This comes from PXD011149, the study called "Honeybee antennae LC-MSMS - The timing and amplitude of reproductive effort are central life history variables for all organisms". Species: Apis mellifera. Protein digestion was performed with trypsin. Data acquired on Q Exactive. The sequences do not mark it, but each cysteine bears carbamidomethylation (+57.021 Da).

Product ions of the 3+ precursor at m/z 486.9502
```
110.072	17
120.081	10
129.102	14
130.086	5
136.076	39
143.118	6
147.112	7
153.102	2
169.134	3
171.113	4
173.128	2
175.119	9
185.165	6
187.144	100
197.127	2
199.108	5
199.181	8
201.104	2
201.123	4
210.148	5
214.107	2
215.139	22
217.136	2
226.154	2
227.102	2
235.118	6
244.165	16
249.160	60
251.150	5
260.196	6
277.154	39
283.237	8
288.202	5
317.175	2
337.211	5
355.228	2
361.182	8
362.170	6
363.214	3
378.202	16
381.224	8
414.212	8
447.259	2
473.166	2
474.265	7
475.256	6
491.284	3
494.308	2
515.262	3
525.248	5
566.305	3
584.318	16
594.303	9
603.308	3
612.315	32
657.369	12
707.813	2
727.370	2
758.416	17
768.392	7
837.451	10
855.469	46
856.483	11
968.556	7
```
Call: TIYIIPTYLHPK (almost certain, 99%)
Modified residues: none
Cleavages seen: 10 of 11
From protein: Glucose dehydrogenase [FAD, quinone] isoform X1 (LOC100576547, A0A7M7MLH7)
Ion assignments:
| m/z | ion |
|---|---|
| 110.072 | imm H |
| 129.102 | y1-H2O |
| 130.086 | y1-NH3 |
| 136.076 | imm Y |
| 147.112 | y1 |
| 171.113 | int(PT-CO) |
| 187.144 | a2 |
| 197.127 | b2-H2O |
| 199.108 | int(PT) |
| 215.139 | b2 |
| 226.154 | y2-H2O |
| 235.118 | int(HP) |
| 244.165 | y2 |
| 249.160 | int(IY-CO) |
| 251.150 | int(LH) |
| 277.154 | int(IY) |
| 362.170 | int(PTY) |
| 363.214 | y3-H2O |
| 378.202 | b3 |
| 381.224 | y3 |
| 414.212 | int(YLH) |
| 475.256 | int(IPTY) |
| 491.284 | b4 |
| 494.308 | y4 |
| 515.262 | int(TYLH) |
| 612.315 | int(PTYLH) |
| 657.369 | y5 |
| 758.416 | y6 |
| 837.451 | y7-H2O |
| 855.469 | y7 |
| 968.556 | y8 |